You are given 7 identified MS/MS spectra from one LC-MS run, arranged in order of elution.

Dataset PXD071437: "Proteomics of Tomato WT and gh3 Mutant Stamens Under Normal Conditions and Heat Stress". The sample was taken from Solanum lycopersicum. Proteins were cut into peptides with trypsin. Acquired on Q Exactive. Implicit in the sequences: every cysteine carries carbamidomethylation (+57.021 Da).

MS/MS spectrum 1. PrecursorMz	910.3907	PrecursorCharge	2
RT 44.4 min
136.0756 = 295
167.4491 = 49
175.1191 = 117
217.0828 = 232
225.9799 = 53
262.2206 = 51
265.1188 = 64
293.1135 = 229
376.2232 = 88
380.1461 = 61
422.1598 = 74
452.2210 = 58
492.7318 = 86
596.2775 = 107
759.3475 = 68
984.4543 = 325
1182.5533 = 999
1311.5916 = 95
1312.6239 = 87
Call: SEYEEPTPQYGSGYGR 0.99
Mass error: -1.6 ppm
Neutral mass: 1818.767 Da
Order not shown by the fragments: S1-E2, P6-T7, P8-Q9, G11-S12, G13-G15
Fragment annotation:
136.0756,imm. Y
175.1191,y1
217.0828,b2
265.1188,internal EY-CO
293.1135,internal EY
380.1461,b3
452.2210,y4
492.7318,y9++
596.2775,y6
759.3475,y7
984.4543,y9
1182.5533,y11
1311.5916,y12

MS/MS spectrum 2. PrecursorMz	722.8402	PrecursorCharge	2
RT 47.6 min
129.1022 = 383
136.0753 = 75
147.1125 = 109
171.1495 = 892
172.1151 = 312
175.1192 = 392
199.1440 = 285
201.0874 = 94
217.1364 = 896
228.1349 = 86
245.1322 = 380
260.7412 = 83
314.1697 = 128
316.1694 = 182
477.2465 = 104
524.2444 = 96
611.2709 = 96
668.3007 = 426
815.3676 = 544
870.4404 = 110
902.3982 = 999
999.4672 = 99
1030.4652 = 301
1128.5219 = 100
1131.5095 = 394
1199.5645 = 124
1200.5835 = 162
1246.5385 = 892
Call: VVDTQSFGSAYDR 0.99
Mass error: +2.0 ppm
Neutral mass: 1443.666 Da
Order not shown by the fragments: A10-D12
Fragment annotation:
136.0753,imm. Y
171.1495,a2
175.1192,y1
199.1440,b2
314.1697,b3
524.2444,y4
611.2709,y5
668.3007,y6
815.3676,y7
902.3982,y8
1030.4652,y9
1131.5095,y10
1246.5385,y11

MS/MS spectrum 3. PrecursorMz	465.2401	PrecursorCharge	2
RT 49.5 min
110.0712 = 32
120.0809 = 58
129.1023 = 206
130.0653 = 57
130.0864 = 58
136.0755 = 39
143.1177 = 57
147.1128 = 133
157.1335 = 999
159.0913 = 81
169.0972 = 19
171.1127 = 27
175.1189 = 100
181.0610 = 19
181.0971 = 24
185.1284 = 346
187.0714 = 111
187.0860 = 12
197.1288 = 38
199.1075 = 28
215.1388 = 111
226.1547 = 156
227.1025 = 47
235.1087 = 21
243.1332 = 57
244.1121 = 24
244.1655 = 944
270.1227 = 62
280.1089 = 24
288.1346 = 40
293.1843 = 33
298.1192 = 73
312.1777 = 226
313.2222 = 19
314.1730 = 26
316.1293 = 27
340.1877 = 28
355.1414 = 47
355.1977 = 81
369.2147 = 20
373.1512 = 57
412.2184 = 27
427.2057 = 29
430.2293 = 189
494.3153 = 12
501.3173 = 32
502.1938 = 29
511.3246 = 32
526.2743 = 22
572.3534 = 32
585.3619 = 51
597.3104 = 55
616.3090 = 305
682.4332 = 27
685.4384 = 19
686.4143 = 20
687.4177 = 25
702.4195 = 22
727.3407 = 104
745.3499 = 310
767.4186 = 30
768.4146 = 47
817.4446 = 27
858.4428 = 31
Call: ALEWGEPK 0.99
Mass error: +0.2 ppm
Neutral mass: 928.466 Da
Order not shown by the fragments: G5-E6
Fragment annotation:
129.1023,y1-H2O
130.0864,y1-NH3
147.1128,y1
157.1335,a2
159.0913,imm. W
185.1284,b2
187.0714,internal GE
199.1075,internal EP-CO
215.1388,internal LE-CO
226.1547,y2-H2O
227.1025,internal EP
243.1332,internal LE
244.1655,y2
288.1346,internal EW-CO
298.1192,internal EW-H2O
314.1730,b3
316.1293,internal EW
355.1414,internal EWG-H2O
355.1977,y3-H2O
373.1512,internal EWG
412.2184,y4-H2O
430.2293,y4
502.1938,internal EWGE
616.3090,y5
727.3407,y6-H2O
745.3499,y6
858.4428,y7
Looks chimeric with: KLAPTIGIAVDHR, 3+, precursor 464.28. Ions: y1 175.1189, y2 312.1777, b3 313.2222, y3 427.2057, b5 511.3246, y4 526.2743, y5 597.3104, y7 767.4186

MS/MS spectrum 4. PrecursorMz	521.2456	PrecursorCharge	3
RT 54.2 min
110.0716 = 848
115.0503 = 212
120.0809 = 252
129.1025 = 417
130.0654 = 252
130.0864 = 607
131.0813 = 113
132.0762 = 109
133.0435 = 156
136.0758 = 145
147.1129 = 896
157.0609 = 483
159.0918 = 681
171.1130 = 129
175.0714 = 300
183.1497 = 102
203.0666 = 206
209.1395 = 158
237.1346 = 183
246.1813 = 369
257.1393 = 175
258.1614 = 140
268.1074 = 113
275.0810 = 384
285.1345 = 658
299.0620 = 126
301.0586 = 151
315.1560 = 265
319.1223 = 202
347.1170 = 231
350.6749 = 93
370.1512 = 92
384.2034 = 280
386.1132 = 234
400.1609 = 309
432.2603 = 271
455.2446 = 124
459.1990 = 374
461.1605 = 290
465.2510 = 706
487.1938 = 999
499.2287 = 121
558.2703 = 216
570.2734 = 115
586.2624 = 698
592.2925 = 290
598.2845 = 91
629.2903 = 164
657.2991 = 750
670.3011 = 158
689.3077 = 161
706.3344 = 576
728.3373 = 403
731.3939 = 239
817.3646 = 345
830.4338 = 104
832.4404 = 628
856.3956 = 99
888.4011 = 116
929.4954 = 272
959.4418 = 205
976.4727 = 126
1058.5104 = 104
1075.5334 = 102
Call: SDFHVAAQNCWVK 0.99
Mass error: +0.4 ppm
Neutral mass: 1560.715 Da
Order not shown by the fragments: S1-D2, F3-H4
Fragment annotation:
110.0716,imm. H
120.0809,imm. F
129.1025,y1-H2O
130.0864,y1-NH3
133.0435,imm. C(cam)
147.1129,y1
159.0918,imm. W
171.1130,internal VA
175.0714,a2
203.0666,b2
209.1395,internal HV-CO
237.1346,internal HV
246.1813,y2
257.1393,internal FH-CO
275.0810,internal NC
285.1345,internal FH
319.1223,internal CW-CO
347.1170,internal CW
384.2034,internal FHV
400.1609,internal DFH
432.2603,y3
459.1990,a4
461.1605,internal NCW
487.1938,b4
499.2287,internal DFHV
558.2703,a5
586.2624,b5
592.2925,y4
598.2845,y10-NH3++
657.2991,b6
689.3077,y5-NH3
706.3344,y5
728.3373,b7
817.3646,y6-NH3
856.3956,b8
888.4011,y7-NH3
959.4418,y8-NH3
976.4727,y8
1058.5104,y9-NH3
1075.5334,y9
Looks chimeric with: LPTDENLLK, 2+, precursor 521.79. Ions: b6 670.3011, y6 731.3939, y7 832.4404, y8 929.4954

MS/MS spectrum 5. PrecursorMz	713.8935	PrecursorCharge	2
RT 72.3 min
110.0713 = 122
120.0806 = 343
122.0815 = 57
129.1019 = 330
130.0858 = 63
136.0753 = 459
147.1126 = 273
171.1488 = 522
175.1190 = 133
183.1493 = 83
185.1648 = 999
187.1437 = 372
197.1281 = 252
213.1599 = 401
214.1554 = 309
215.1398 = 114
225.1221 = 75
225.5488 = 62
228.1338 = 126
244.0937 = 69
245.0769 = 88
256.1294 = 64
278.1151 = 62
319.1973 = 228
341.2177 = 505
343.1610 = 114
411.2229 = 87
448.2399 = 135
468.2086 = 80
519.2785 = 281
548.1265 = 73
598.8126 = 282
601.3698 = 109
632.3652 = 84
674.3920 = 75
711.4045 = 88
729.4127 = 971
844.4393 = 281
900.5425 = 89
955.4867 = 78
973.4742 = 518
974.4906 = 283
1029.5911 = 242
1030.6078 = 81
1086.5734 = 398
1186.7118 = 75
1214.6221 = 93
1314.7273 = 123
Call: LVQIEDPLAEATK 0.99
Mass error: +0.7 ppm
Neutral mass: 1425.772 Da
Order not shown by the fragments: L1-V2, A11-T12
Fragment annotation:
129.1019,y1-H2O
130.0858,y1-NH3
147.1126,y1
185.1648,a2
213.1599,b2
228.1338,internal VQ
245.0769,internal ED
319.1973,y3
341.2177,b3
411.2229,internal PLAE
448.2399,y4
519.2785,y5
598.8126,y11-H2O++
632.3652,y6
711.4045,y7-H2O
729.4127,y7
844.4393,y8
973.4742,y9
1086.5734,y10
1214.6221,y11

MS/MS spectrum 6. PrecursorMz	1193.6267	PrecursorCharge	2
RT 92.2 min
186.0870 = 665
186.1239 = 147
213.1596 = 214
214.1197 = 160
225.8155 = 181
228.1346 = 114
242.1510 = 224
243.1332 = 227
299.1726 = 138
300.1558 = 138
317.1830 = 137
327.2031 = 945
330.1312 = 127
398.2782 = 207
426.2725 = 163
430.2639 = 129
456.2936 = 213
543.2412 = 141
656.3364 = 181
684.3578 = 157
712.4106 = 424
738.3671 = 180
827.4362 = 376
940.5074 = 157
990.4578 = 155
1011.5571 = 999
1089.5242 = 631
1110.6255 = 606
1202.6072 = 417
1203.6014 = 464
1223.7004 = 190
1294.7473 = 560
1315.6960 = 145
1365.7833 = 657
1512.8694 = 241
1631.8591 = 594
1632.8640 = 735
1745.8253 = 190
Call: VLNVEEAPSDFKVSGGDVILGQI 0.90
Mass error: -1.6 ppm
Neutral mass: 2385.239 Da
Order not shown by the fragments: V1-L2, P8-I19, G21-I23
Fragment annotation:
213.1596,b2
242.1510,y2-H2O
243.1332,y2-NH3
299.1726,y3-H2O
300.1558,y3-NH3
317.1830,y3
327.2031,b3
330.1312,internal EEA
398.2782,a4
426.2725,b4
430.2639,y4
656.3364,b12-H2O++
684.3578,b6
738.3671,b7-NH3
940.5074,y10-H2O
1631.8591,y16
1632.8640,y16 M+1

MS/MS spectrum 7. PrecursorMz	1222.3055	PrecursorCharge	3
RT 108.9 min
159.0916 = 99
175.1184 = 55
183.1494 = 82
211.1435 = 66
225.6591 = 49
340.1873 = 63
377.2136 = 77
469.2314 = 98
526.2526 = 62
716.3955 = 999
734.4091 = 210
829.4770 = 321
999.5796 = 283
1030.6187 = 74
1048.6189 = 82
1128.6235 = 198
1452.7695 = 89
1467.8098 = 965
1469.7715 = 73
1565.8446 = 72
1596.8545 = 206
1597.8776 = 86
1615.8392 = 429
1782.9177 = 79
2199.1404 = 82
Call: IVGLHQVTSITSTDITDTWEPLEEGLLPLETTR 0.90
Mass error: +1.7 ppm
Neutral mass: 3663.895 Da
Order not shown by the fragments: I1-I10, T11-D14, T16-T18, P21-E23, G25-L26, P28-E30
Fragment annotation:
159.0916,imm. W
175.1184,y1
183.1494,internal PL-CO
211.1435,internal PL
340.1873,internal EPL
377.2136,y3
469.2314,internal EPLE
526.2526,internal PLEEG
716.3955,y6
734.4091,y13++
829.4770,y7
999.5796,y9
1030.6187,b10-H2O
1048.6189,b10
1128.6235,y10
1452.7695,b14
1467.8098,y13
1565.8446,b15
1596.8545,y14
1782.9177,y15